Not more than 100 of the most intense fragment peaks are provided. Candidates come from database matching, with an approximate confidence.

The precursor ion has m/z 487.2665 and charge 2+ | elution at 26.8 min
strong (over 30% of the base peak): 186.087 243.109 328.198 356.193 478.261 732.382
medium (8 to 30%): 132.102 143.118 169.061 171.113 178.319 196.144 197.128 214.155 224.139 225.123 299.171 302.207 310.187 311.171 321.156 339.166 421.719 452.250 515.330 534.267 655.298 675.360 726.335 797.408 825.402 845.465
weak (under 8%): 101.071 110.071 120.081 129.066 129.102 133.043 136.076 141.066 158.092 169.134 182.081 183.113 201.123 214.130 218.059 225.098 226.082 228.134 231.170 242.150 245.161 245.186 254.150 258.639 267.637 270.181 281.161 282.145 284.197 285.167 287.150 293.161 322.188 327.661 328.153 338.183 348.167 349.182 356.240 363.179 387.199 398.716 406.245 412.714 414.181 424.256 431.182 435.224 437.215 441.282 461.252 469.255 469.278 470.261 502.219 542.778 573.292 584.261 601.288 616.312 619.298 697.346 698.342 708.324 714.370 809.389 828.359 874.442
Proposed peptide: QLGC(cam)GRAVL
Chance of being right: 0.99
Runners-up: none found
PTMs: carbamidomethylation on C4 | Chemical formula: C40H72N14O12S | Calculated mass: 972.5175 Da | Precursor error: +1.0 ppm | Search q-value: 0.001 | Protein match: CD5 antigen-like (CD5L, O43866) | Neutral mass: 972.518 Da
Peak annotations: {"y(7)": 732.382, "parent-H2O++": 478.261, "a(2)": 214.155, "y(5)": 515.330, "y(1)": 132.102, "b(7)-NH3": 726.335, "y(3)": 302.207, "y(6)": 675.360, "b(6)-NH3": 655.298, "b(2)-H2O": 224.139, "b(8)++": 421.719, "y(8)": 845.465, "b(2)-NH3": 225.123, "b(8)-NH3": 825.402, "b(3)": 299.171, "b(6)-NH3++": 328.153, "y(6)++": 338.183, "a(1)": 101.071, "b(8)-H2O++": 412.714, "internal GC(cam)GR": 431.182, "b(2)": 242.150, "imm C(cam)": 133.043, "y(4)-NH3": 441.282, "b(3)-NH3": 282.145, "b(7)-H2O++": 363.179, "y(2)": 231.170, "b(6)-H2O++": 327.661, "y(3)-H2O": 284.197, "b(3)-H2O": 281.161, "internal GRA": 285.167}

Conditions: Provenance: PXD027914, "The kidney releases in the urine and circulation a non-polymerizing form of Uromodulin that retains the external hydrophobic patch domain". organism=Homo sapiens. The sample: method: Orbitrap Fusion Lumos, chymotrypsin digest, EThcD. The digestion used chymotrypsin. Precursor fragmentation: HCD.